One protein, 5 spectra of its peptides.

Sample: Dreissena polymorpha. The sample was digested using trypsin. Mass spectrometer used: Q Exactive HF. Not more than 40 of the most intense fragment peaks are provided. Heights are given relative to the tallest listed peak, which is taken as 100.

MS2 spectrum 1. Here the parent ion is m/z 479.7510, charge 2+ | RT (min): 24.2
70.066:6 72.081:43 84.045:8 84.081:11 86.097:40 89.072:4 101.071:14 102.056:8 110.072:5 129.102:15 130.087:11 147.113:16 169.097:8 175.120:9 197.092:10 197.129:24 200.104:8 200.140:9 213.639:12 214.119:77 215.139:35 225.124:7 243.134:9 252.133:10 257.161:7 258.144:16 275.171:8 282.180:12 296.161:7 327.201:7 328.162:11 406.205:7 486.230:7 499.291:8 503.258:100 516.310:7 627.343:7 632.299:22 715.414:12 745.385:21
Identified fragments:
- 175.120: y1
- 406.205: y4
- 503.258: y5
- 252.133: y5++
- 632.299: y6
- 745.385: y7
- 214.119: b2
- 327.201: b3
- 486.230: y5-NH3
- 197.092: b2-NH3
- 215.139: internal-IE-CO
- 225.124: internal-IE-H2O
- 243.134: internal-IE
- 70.066: Imm-P
- 72.081: Imm-V
- 84.045: Imm-E-H2O
- 86.097: Imm-L/I
- 102.056: Imm-E
Top candidate: VNIEPGSSR
P(correct): 0.99

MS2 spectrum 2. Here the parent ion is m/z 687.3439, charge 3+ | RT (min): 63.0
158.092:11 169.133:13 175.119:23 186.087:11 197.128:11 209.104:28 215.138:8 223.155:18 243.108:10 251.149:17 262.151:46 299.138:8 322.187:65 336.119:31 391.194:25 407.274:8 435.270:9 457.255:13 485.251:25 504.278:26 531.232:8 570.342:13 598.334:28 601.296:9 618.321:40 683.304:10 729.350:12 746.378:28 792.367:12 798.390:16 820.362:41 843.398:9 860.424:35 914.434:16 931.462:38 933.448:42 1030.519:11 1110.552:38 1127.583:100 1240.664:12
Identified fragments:
- 175.119: y1
- 262.151: y2
- 391.194: y3
- 504.278: y4
- 618.321: y5
- 746.378: y6
- 860.424: y7
- 931.462: y8
- 1127.583: y10
- 1240.664: y11
- 336.119: b3
- 683.304: b6
- 820.362: b7
- 933.448: b8
- 158.092: y1-NH3
- 601.296: y5-NH3
- 729.350: y6-NH3
- 843.398: y7-NH3
- 914.434: y8-NH3
- 1110.552: y10-NH3
- 792.367: a7
- 1030.519: precursor++
- 169.133: internal-PV-CO
- 186.087: internal-AN
- 197.128: internal-PV
- 209.104: internal-AH
- 223.155: internal-HI-CO
- 243.108: internal-NQ
- 251.149: internal-HI
- 322.187: internal-LAH
- 435.270: internal-LAHI
- 485.251: internal-YLAH
Top candidate: DGYYLAHIPVANQNLESR
P(correct): 0.99

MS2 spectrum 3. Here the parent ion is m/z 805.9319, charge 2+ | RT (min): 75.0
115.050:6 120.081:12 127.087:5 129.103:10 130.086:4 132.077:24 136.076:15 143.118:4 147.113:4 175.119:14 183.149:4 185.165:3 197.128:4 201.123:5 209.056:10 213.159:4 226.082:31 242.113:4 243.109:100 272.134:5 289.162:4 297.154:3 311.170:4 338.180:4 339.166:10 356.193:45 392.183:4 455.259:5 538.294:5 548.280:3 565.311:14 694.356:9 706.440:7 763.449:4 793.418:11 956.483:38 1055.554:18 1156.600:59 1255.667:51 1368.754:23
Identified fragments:
- 175.119: y1
- 289.162: y2
- 565.311: y4
- 694.356: y5
- 793.418: y6
- 956.483: y7
- 1055.554: y8
- 1156.600: y9
- 1255.667: y10
- 1368.754: y11
- 243.109: b2
- 356.193: b3
- 455.259: b4
- 272.134: y2-NH3
- 548.280: y4-NH3
- 226.082: b2-NH3
- 338.180: b3-H2O
- 339.166: b3-NH3
- 538.294: b5-H2O
- 185.165: internal-IV-CO
- 201.123: internal-VT
- 213.159: internal-IV
- 392.183: internal-YVE
- 136.076: Imm-Y
Top candidate: NQIVTVYVEYLNR
P(correct): 0.99

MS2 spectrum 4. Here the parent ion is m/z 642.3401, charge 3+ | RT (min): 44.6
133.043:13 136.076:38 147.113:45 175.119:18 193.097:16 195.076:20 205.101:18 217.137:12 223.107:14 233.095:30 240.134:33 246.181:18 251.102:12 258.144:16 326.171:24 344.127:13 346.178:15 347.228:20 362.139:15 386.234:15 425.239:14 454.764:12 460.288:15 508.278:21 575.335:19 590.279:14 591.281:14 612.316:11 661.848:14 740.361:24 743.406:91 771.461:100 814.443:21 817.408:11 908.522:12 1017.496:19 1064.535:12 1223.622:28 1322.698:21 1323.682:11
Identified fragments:
- 147.113: y1
- 246.181: y2
- 347.228: y3
- 575.335: y5
- 771.461: y7
- 386.234: y7++
- 908.522: y8
- 454.764: y8++
- 1223.622: y11
- 612.316: y11++
- 1322.698: y12
- 661.848: y12++
- 258.144: b2
- 817.408: b7
- 1017.496: b9
- 740.361: b13++
- 240.134: b2-H2O
- 205.101: internal-TM-CO
- 233.095: internal-TM
- 326.171: internal-PVE
- 344.127: internal-ETM-H2O
- 346.178: internal-TMI
- 362.139: internal-ETM
- 425.239: internal-PVEV
Top candidate: KETMIVDAEHPVEVTVK
P(correct): 0.99

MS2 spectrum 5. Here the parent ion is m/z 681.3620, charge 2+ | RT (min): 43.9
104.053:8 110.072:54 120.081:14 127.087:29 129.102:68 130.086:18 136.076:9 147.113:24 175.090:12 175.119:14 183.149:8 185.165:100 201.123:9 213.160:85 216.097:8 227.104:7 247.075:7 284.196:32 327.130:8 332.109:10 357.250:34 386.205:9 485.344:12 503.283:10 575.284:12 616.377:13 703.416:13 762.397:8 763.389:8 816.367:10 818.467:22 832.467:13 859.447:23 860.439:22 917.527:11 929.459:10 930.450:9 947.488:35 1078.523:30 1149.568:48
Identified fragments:
- 147.113: y1
- 357.250: y3
- 485.344: y4
- 616.377: y5
- 703.416: y6
- 832.467: y7
- 947.488: y8
- 1078.523: y9
- 1149.568: y10
- 575.284: y10++
- 213.160: b2
- 284.196: b3
- 129.102: y1-H2O
- 130.086: y1-NH3
- 930.450: y8-NH3
- 185.165: a2
- 247.075: internal-MD
- 332.109: internal-DES
- 104.053: Imm-M
Top candidate: VLAMDESMKPIK
P(correct): 0.99

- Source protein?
  Complement component C3 (DPMN_128616, A0A9D4H4B5).

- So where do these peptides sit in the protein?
  NQIVTVYVEYLNR (47-59), KETMIVDAEHPVEVTVK (64-80), VLAMDESMKPIK (146-157), VNIEPGSSR (176-184), DGYYLAHIPVANQNLESR (403-420).

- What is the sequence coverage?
  69 of its 1083 residues (6%).